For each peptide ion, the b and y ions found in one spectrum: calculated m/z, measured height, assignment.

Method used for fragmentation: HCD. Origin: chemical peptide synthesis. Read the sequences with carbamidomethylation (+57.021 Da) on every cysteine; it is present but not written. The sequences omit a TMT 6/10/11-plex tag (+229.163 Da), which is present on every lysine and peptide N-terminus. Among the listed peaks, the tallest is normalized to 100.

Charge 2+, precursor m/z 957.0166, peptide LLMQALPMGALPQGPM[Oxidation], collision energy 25
    {166.053, 2} (y1)
    {263.106, 21} (y2)
    {320.127, 31} (y3)
    {343.254, 1} (b1)
    {448.186, 2} (y4)
    {456.338, 1} (b2)
    {545.239, 100} (y5)
    {587.379, 2} (b3)
    {658.323, 6} (y6)
    {715.437, 3} (b4)
    {786.474, 7} (b5)
    {899.559, 35} (b6)
    {1014.475, 5} (y10)
    {1127.652, 2} (b8)
    {1255.710, 8} (b10)
    {1368.794, 20} (b11)
    {1593.906, 1} (b13)

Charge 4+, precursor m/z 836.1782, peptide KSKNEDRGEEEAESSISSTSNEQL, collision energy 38
    {132.102, 9} (y1)
    {260.160, 16} (y2)
    {389.203, 2} (y3)
    {463.948, 2} (b6(3+))
    {515.982, 2} (b7(3+))
    {516.363, 2} (b3(2+))
    {587.428, 5} (b1)
    {621.018, 7} (b10(3+))
    {637.905, 8} (b5(2+))
    {664.032, 16} (b11(3+))
    {687.711, 9} (b12(3+))
    {695.419, 28} (b6(2+))
    {730.725, 54} (b13(3+))
    {759.736, 45} (b14(3+))
    {788.746, 100} (b15(3+))
    {826.441, 35} (b16(3+))
    {855.452, 42} (b17(3+))
    {884.462, 9} (b18(3+))
    {918.145, 4} (b19(3+))
    {931.023, 2} (b10(2+))
    {985.170, 9} (b21(3+))
    {995.544, 6} (b11(2+))
    {1028.184, 5} (b22(3+))
    {1031.063, 6} (b12(2+))
    {1095.584, 12} (b13(2+))
    {1139.100, 9} (b14(2+))
    {1182.616, 28} (b15(2+))
    {1239.158, 7} (b16(2+))
    {1282.674, 6} (b17(2+))
    {1389.830, 4} (b6)

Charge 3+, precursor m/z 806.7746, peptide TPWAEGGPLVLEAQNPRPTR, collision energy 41
    {175.119, 52} (y1)
    {276.167, 2} (y2)
    {313.690, 16} (y5(2+))
    {331.218, 82} (b1)
    {370.712, 2} (y6(2+))
    {373.219, 40} (y3)
    {434.741, 2} (y7(2+))
    {470.260, 32} (y8(2+))
    {529.320, 2} (y4)
    {534.781, 3} (y9(2+))
    {591.323, 10} (y10(2+))
    {614.350, 26} (b3)
    {626.373, 14} (y5)
    {640.857, 6} (y11(2+))
    {685.387, 31} (b4)
    {740.416, 5} (y6)
    {745.926, 12} (y13(2+))
    {774.436, 11} (y14(2+))
    {802.947, 33} (y15(2+))
    {814.430, 20} (b5)
    {867.468, 11} (y16(2+))
    {868.475, 6} (y7)
    {871.451, 16} (b6)
    {902.987, 21} (y17(2+))
    {928.473, 100} (b7)
    {939.512, 12} (y8)
    {996.026, 15} (y18(2+))
    {1023.552, 3} (b17(2+))
    {1025.525, 16} (b8)
    {1044.553, 49} (y19(2+))
    {1068.554, 7} (y9)
    {1122.602, 10} (b19(2+))
    {1138.609, 19} (b9)
    {1181.639, 11} (y10)
    {1237.678, 9} (b10)
    {1280.707, 5} (y11)
    {1350.762, 3} (b11)
    {1490.844, 4} (y13)
    {1604.887, 3} (y15)

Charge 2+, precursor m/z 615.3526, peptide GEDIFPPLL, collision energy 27
    {132.102, 2} (y1)
    {245.186, 3} (y2)
    {342.239, 6} (y3)
    {439.292, 72} (y4)
    {531.261, 5} (b3)
    {644.345, 20} (b4)
    {791.414, 100} (b5)
    {888.466, 4} (b6)
    {985.519, 2} (b7)
    {1098.603, 3} (b8)

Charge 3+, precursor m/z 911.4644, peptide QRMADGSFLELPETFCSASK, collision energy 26
    {120.081, 3} (immonium F)
    {376.276, 12} (y1)
    {391.207, 4} (y5(2+))
    {416.221, 23} (b5(2+))
    {463.308, 14} (y2)
    {534.345, 13} (y3)
    {561.782, 5} (b8(2+))
    {618.324, 9} (b9(2+))
    {621.377, 18} (y4)
    {628.313, 55} (y9(2+))
    {682.845, 74} (b10(2+))
    {684.855, 11} (y10(2+))
    {739.387, 100} (b11(2+))
    {781.408, 22} (y5)
    {787.914, 5} (b12(2+))
    {831.434, 4} (b5)
    {852.435, 14} (b13(2+))
    {902.959, 18} (b14(2+))
    {928.476, 15} (y6)
    {976.493, 8} (b15(2+))
    {1029.524, 10} (y7)
    {1056.508, 6} (b16(2+))
    {1135.543, 4} (b18(2+))
    {1255.619, 40} (y9)
    {1364.683, 9} (b10)
    {1477.767, 11} (b11)

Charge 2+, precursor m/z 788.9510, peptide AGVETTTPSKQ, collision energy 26
    {688.419, 2} (y4)
    {715.916, 2} (b10(2+))
    {789.467, 100} (y5)
    {889.483, 1} (b7)